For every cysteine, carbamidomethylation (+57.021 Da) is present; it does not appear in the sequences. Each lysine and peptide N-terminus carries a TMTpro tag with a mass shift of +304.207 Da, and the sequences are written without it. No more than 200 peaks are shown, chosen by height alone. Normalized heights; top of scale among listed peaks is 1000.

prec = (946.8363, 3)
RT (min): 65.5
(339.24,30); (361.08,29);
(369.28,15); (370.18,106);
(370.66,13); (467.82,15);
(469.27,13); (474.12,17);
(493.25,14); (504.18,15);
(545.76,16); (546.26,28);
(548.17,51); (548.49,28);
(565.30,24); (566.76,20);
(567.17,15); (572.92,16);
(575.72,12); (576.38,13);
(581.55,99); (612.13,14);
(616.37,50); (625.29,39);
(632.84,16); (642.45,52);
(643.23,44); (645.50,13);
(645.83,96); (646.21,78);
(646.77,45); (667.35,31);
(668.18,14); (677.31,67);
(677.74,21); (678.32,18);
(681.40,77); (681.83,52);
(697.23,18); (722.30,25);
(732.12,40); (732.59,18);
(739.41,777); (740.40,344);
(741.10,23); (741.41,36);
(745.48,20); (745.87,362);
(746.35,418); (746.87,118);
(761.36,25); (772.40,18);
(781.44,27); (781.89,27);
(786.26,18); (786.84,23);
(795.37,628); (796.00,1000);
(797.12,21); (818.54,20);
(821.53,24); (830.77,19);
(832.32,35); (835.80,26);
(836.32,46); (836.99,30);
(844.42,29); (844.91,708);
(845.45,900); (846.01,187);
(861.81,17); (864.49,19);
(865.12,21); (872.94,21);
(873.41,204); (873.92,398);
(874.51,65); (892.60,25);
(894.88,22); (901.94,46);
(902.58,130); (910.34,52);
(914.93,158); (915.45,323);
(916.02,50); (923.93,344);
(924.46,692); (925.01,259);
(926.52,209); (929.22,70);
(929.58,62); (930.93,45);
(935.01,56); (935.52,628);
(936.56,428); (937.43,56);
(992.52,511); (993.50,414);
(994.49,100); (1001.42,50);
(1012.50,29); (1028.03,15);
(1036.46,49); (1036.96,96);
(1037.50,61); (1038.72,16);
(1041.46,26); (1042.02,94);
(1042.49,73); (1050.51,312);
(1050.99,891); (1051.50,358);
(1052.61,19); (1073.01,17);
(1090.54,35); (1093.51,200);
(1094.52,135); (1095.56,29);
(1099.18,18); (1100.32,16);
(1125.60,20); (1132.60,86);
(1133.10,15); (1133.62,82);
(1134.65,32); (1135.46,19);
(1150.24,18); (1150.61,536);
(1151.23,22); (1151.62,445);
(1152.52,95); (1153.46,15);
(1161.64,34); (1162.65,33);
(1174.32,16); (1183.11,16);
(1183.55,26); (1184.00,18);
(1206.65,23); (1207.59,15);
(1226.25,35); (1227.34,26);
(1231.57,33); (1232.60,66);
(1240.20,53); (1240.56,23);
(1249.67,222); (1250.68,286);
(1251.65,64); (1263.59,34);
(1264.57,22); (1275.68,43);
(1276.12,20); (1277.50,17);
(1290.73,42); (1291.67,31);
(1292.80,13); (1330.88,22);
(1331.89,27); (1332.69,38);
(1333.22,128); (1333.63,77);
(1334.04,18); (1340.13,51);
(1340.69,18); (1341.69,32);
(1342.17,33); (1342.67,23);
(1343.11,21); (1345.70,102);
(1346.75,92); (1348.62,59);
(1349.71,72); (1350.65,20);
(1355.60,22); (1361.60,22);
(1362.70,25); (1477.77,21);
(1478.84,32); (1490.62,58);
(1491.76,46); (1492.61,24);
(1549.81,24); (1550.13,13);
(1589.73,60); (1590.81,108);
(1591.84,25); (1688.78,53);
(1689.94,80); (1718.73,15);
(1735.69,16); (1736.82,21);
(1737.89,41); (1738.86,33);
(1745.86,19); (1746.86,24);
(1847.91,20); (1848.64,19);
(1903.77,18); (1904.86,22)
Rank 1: RTDEQGVAEAEVVGTGPVPPALADR
ID confidence: 99%
Mass error: +0.9 ppm
Share of listed intensity explained: 43%
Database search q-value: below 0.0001
Protein's organism: Streptomyces formicae
Observed mass: 2837.487 Da
Fragment matches:
  1050.99 b18 2+
  739.41 y7
  844.91 b13 2+
  795.37 b12 2+
  935.52 y9
  1150.61 y12
  992.52 y10
  936.56 y9 isotope
  746.35 b11 2+
  873.92 b14 2+
  923.93 b15 2+
  740.40 y7 isotope
  1249.67 y13
  1093.51 y11
  914.93 b15-H2O 2+
  1094.52 y11 isotope
  370.18 y7 2+
  581.55 b8 2+
  645.83 b9 2+
  1042.02 b18-NH3 2+ or b18-H2O 2+
  1132.60 y12-H2O
  677.31 b3
  1589.73 b12
  1688.78 b13
  642.45 y6
  1290.73 b9
  1332.69 b24 2+
  1090.54 b7
  1161.64 b8
  1291.67 b9 isotope
  361.08 y3
  1746.86 b14 isotope
  1361.60 b10
  1477.77 y15
  1847.91 y19
  1745.86 b14

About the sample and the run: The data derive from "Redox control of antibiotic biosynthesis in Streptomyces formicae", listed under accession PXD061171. The sample was sourced from Streptomyces formicae. Experimental condition: material: whole-cell biomass; medium: SFM agar; time: 5 days growth. Protein digestion was performed with trypsin. Note that the data were acquired on Orbitrap Eclipse with CID fragmentation. Low-resolution MS/MS; allow 0.5 m/z on fragment masses.